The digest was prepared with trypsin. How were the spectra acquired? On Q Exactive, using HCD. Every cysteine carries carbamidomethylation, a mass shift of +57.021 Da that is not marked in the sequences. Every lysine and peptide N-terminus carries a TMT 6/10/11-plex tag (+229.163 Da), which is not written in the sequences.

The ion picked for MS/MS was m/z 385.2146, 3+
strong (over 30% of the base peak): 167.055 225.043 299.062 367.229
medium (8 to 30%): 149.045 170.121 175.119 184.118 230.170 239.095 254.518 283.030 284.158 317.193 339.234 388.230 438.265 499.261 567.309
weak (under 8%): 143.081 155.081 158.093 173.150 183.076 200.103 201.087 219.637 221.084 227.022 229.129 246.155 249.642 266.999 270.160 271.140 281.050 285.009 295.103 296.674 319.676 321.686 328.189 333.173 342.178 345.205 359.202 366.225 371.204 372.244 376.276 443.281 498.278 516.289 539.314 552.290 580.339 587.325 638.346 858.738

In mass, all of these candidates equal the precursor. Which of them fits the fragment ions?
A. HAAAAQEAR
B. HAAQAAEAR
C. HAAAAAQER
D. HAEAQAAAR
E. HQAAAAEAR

D: HAEAQAAAR. Count the b and y ions that match: 7 for A, 6 for B, 6 for C, 14 for D and 4 for E.

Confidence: confident, 99%
Peak annotations: 158.093 -> y1-17, 175.119 -> y1, 184.118 -> b1(2+), 219.637 -> b2(2+), 229.129 -> y2-17, 230.170 -> intact tag, 246.155 -> y2, 271.140 -> int. AQA, 284.158 -> b3(2+), 317.193 -> y3, 319.676 -> b4(2+), 339.234 -> a1, 342.178 -> int. AQAA, 367.229 -> b1, 371.204 -> y4-17, 388.230 -> y4, 438.265 -> b2, 499.261 -> y5-17, 516.289 -> y5, 539.314 -> a3, 567.309 -> b3, 587.325 -> y6, 638.346 -> b4